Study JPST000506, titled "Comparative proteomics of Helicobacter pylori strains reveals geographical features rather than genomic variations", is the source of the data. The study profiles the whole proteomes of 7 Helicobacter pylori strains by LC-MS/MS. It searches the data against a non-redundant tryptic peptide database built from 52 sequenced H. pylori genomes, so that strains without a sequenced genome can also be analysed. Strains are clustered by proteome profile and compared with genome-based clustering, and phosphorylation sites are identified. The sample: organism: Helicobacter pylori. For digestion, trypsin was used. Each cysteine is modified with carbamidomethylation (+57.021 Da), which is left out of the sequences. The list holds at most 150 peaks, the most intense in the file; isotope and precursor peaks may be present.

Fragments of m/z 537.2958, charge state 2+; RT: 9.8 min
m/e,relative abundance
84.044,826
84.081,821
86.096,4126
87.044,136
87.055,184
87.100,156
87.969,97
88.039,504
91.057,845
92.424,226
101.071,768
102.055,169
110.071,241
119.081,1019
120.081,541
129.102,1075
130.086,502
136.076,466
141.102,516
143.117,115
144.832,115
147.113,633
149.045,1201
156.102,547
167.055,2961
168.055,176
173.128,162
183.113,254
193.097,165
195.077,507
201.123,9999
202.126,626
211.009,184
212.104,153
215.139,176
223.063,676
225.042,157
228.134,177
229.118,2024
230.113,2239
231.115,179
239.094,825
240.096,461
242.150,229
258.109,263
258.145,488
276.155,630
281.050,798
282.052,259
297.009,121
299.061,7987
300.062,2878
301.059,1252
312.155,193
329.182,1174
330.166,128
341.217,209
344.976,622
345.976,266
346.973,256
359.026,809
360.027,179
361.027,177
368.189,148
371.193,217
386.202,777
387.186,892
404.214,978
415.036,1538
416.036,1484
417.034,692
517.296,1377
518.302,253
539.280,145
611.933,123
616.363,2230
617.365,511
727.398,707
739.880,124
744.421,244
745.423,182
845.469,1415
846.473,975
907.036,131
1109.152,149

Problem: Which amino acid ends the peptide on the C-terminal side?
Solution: The residue is lysine (K).

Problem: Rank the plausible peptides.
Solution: DITQVIQEK
Chance of being right: 0.99

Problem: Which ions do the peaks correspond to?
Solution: immonium E-H2O = 84.04, immonium K-NH3 = 84.08, immonium L/I = 86.10, immonium L/I isotope = 87.10, a1 = 88.04, immonium Q = 101.07, immonium E = 102.06, y1-H2O = 129.10, y1-NH3 = 130.09, y1 = 147.11, a2 = 201.12, a2 isotope = 202.13, TQ-H2O internal = 212.10, IT internal = 215.14, QV internal = 228.13, b2 = 229.12, TQ internal = 230.11, TQ internal isotope = 231.12, QE-H2O internal = 240.10, IQ internal = 242.15, QE internal = 258.11, y2-H2O = 258.15, y2 = 276.16, b3-H2O = 312.16, TQV internal = 329.18, b3 = 330.17, QVI internal = 341.22, IQE internal = 371.19, y3-H2O = 386.20, y3-NH3 = 387.19, y3 = 404.21, y4 = 517.30, y4 isotope = 518.30, b5-H2O = 539.28, y5 = 616.36, y5 isotope = 617.37, y6-NH3 = 727.40, y6 = 744.42, y6 isotope = 745.42, y7 = 845.47, y7 isotope = 846.47

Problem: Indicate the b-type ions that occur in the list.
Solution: b2 and b3.

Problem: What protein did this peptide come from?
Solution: Carboxylate transporter (BB451_07250, A0AB73QPG1, Helicobacter pylori), residues 224 to 232; the same sequence is also encoded elsewhere (other genes: 22).